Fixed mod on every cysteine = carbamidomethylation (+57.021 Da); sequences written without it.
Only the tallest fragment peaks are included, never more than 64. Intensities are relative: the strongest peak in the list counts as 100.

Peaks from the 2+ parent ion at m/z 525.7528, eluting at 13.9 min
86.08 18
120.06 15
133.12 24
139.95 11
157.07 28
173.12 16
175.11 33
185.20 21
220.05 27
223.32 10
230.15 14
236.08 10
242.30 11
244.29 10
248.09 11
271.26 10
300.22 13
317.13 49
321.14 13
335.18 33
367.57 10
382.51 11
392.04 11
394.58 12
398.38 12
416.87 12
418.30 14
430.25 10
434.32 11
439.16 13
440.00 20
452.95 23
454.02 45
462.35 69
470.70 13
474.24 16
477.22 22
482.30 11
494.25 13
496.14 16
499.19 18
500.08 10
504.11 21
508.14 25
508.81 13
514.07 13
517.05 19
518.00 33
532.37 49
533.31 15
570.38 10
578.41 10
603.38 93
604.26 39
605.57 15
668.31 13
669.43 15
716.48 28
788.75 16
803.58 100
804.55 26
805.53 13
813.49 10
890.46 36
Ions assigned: y1 +R at 175.11, y4 +TAA at 418.30, y5 +N at 532.37, y6 +A at 603.38, y7 +L at 716.48, y8 +S at 803.58, y9 +S at 890.46, b2 +CS at 248.09, b3 +S at 335.18, y3-NH3 at 300.22, b2-H2O at 230.15, b4-H2O at 430.25, a1 at 133.12, a2 at 220.05, b3-H2O or y3 at 317.13, p-H2O^2 at 517.05, imm L/I at 86.08, y5+i at 533.31, y6+i at 604.26, y8+i at 804.55
Candidates, best first:
* CSSLANTAAR | secure, 99%
PTMs: only the fixed ones
Share of listed intensity explained: 47%
Backbone bonds with an ion: 7 of 9
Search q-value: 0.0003
Neutral mass: 1049.491 Da
Order taken from the database: T7-A9

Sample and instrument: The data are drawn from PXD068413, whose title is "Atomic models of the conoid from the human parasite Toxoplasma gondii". This one is from Toxoplasma gondii. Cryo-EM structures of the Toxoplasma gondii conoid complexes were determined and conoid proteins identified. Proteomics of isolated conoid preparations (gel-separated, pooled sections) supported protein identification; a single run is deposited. The peptides come from proteins digested with trypsin. Acquisition instrument: Orbitrap Eclipse. Fragment masses are of low resolution, good to about 0.5 m/z.